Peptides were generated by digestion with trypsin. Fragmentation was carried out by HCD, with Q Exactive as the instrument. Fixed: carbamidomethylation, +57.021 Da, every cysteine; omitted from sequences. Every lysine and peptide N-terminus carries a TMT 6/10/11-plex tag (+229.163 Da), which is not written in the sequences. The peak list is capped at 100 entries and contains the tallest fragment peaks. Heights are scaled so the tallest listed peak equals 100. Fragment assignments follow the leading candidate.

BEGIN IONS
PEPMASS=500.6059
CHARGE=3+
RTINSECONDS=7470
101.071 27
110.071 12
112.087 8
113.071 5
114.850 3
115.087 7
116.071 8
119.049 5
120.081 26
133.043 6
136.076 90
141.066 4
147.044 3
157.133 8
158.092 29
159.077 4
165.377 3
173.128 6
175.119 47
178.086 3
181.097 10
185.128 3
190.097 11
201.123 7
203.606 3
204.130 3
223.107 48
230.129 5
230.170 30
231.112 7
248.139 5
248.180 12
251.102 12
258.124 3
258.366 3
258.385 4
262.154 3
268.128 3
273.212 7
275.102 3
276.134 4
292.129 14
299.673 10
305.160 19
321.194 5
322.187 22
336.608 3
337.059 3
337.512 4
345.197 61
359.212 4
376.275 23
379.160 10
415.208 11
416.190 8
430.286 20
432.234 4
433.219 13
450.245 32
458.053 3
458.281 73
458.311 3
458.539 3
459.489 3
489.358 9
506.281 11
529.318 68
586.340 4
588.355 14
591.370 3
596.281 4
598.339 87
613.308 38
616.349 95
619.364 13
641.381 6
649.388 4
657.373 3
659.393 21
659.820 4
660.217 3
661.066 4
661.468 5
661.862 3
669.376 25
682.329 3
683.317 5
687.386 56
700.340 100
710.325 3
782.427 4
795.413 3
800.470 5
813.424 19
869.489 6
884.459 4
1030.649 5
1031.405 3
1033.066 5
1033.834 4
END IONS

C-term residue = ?
Arginine, written R.

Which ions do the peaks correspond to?
101.071: imm. Q
112.087: imm. R-NH3
120.081: imm. F
136.076: imm. Y
141.066: int(AS-H2O)
157.133: int(LA-CO)
158.092: y1-NH3
159.077: int(AS)
173.128: int(LS-CO)
175.119: y1
185.128: int(LA)
201.123: int(LS)
223.107: int(SY-CO)
230.170: intact tag
248.139: int(QF-CO)
251.102: int(SY)
276.134: int(QF)
292.129: int(YQ)
305.160: y2-NH3
322.187: y2
345.197: b1
379.160: int(SYQ)
430.286: a2
432.234: y3-H2O
433.219: y3-NH3
450.245: y3
458.281: b2
529.318: b3
588.355: a4
596.281: y4-NH3
598.339: b4-H2O
613.308: y4
616.349: b4
659.393: a5
669.376: b5-H2O
682.329: y5-H2O
683.317: y5-NH3
687.386: b5
700.340: y5
795.413: y6-H2O
800.470: b6
813.424: y6
869.489: b7-H2O
884.459: y7

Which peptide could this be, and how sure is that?
DLASALSYQFR
Conf.: confident, 99%
Close rivals: -

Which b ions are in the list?
b1, b2, b3, b4, b5 and b6.

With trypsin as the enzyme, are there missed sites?
The peptide contains none.

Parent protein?
N-acetylneuraminate lyase (Npl, Q9DCJ9), residues 238 to 248.